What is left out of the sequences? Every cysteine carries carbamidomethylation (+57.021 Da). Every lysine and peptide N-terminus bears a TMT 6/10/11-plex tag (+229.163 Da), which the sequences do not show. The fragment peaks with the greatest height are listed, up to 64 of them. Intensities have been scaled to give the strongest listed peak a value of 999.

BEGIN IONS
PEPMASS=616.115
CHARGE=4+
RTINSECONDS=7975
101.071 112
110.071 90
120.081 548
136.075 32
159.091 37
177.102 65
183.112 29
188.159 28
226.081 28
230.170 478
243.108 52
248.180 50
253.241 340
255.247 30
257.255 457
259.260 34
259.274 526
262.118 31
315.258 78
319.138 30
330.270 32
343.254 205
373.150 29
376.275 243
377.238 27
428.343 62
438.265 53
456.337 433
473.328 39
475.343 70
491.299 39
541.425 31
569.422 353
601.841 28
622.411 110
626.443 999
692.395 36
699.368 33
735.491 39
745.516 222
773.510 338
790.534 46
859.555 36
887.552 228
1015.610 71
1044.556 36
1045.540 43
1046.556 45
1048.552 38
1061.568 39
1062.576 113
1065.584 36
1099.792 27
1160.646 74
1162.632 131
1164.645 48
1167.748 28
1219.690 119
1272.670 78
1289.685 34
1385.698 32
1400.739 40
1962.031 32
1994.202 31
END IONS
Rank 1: ILLGFNQQVQENKDK (prob. 99%)
Modified residues: only the fixed ones
Monoisotopic mass: 2460.4309 Da
Bonds covered: 9 of 14
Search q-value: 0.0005
Organism: Mytilus galloprovincialis
Neutral mass: 2460.431 Da
Stretches of unproven order: Q8-K13
Annotation: immonium Q = 101.071; immonium F = 120.081; tag ion = 230.170; int(NQ) = 243.108; int(FN) = 262.118; a1+ = 315.258; int(GFN) = 319.138; b1+ = 343.254; y1+ = 376.275; a2+ = 428.343; b2+ = 456.337; y2+ = 491.299; a3+ = 541.425; b3+ = 569.422; y6-NH3++ = 601.841; b4+ = 626.443; a5+ = 745.516; b5+ = 773.510; a6+ = 859.555; b6+ = 887.552; b7+ = 1015.610

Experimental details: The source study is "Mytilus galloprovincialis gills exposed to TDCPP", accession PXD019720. The sample was prepared from Mytilus galloprovincialis. Recorded for this sample: run type: fraction series; material: gills; mixed conditions: control, solvent control (acetone) and TDCPP 10 µg/L at 7 and 28 days; extract: high pH reversed-phase peptide fraction; fraction: fraction 7. The digest was prepared with trypsin. Measurements were performed with LTQ Orbitrap Elite as the instrument.